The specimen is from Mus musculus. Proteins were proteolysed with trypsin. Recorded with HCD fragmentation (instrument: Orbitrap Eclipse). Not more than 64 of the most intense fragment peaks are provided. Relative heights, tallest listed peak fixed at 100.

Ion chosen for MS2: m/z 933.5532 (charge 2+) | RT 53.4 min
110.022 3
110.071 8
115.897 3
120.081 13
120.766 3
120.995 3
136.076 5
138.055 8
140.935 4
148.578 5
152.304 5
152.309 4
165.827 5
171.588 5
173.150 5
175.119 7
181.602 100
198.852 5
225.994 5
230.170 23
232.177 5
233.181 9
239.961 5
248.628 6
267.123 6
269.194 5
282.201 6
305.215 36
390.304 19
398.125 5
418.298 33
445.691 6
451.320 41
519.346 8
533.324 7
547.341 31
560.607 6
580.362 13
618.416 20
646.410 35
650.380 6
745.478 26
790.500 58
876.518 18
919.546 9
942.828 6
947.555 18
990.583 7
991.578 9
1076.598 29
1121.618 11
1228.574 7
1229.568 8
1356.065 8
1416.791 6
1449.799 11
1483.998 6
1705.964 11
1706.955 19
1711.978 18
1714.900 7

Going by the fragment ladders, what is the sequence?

The precursor is at m/z 933.5532, its charge is 2+, and its neutral mass is 1865.092 Da.

y ions read from the C-terminal end; the starting point is water plus a proton (19.018):
y1 451.320: +432.302 = K(+304.21)
y2 580.362: +129.042 = E
y4 790.500: +210.138 = tentatively L/I + P, order unknown
y5 919.546: +129.046 = E
y6 990.583: +71.037 = A
y7 1121.618: +131.035 = M
Delta (MH+ - last y): 744.48 = a gap, left open

b ions read from the N-terminal end; the starting point is a proton (1.007):
b1 418.298: +417.291 = L/I with the terminal +304.21
b2 547.341: +129.043 = E
b3 646.410: +99.069 = V
b4 745.478: +99.068 = V
b5 876.518: +131.040 = M
b6 947.555: +71.037 = A
b7 1076.598: +129.043 = E

Together the steps give [+304.2071]-LEVVMAE{210.138}EK[+304.2071], with each open stretch written as its mass. Mass does not tell L from I, so L stands for either.

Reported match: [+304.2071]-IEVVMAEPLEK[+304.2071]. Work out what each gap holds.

210.138 Da is PL, whose residues add up to 210.137.
Total: 1865.083 Da calculated, 1865.092 Da from the precursor.

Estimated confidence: 99%
What each peak is: {"y4": 790.500, "y1": 451.320, "cleaved tag": 305.215, "b3": 646.410, "b1": 418.298, "b2": 547.341, "b7": 1076.598, "b4": 745.478, "a3": 618.416, "a1": 390.304, "b5": 876.518, "b6": 947.555, "y2": 580.362, "y7": 1121.618, "y6 isotope": 991.578, "y5": 919.546, "a2": 519.346, "y6": 990.583}